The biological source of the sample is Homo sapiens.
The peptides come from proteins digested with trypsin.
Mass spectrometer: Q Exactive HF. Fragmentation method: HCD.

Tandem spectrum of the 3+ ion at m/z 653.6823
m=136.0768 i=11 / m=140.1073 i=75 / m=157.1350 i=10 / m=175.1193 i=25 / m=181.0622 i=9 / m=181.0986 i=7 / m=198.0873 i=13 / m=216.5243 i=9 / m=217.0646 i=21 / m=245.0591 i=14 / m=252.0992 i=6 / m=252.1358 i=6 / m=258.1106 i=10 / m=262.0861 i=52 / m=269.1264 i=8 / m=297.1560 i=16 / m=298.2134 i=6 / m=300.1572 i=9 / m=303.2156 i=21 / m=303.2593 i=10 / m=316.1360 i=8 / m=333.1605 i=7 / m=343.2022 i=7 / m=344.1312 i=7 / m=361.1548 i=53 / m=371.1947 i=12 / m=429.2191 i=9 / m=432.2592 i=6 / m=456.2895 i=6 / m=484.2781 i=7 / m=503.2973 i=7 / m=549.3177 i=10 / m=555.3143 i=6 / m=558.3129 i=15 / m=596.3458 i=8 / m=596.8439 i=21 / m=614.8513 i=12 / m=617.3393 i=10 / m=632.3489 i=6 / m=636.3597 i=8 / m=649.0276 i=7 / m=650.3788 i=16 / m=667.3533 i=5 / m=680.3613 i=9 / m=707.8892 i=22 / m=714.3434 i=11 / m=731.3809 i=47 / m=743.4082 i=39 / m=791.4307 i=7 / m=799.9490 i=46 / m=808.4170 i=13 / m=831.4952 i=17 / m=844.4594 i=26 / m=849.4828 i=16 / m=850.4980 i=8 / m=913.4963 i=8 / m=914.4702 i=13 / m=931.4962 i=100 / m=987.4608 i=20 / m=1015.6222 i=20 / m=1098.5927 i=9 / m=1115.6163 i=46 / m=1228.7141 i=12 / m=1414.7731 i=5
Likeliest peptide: M(+15.99)NVLADALK(+56.03)SINNAEKR [90%]
Bonds covered: 15 of 16
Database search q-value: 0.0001
Source protein: Small ribosomal subunit protein uS8 (RPS15A, P62244)
Position in protein: 4-20
Measured neutral mass: 1958.025 Da
Stretches of unproven order: M1-N2
Fragment assignments: y1 (175.1193); y2 (303.2156); y3 (432.2592); y4 (503.2973); y5 (617.3393); y6 (731.3809); y7 (844.4594); y8 (931.4962); y9 (1115.6163); y9²⁺ (558.3129); y10 (1228.7141); y10²⁺ (614.8513); y11²⁺ (650.3788); y12 (1414.7731); y12²⁺ (707.8892); y13²⁺ (743.4082); y14²⁺ (799.9490); y15²⁺ (849.4828); b2 (262.0861); b3 (361.1548); y8-H2O (913.4963); y8-NH3 (914.4702); y9-NH3 (1098.5927); y14-NH3²⁺ (791.4307); b2-CH4SO (198.0873); b2-NH3 (245.0591); b3-CH4SO (297.1560); b3-NH3 (344.1312); a3 (333.1605); precursor-CH4SO³⁺ (632.3489); int ADA (258.1106); int LK(+56.03) (298.2134); int LAD (300.1572); int LADA (371.1947); int DALK(+56.03) (484.2781)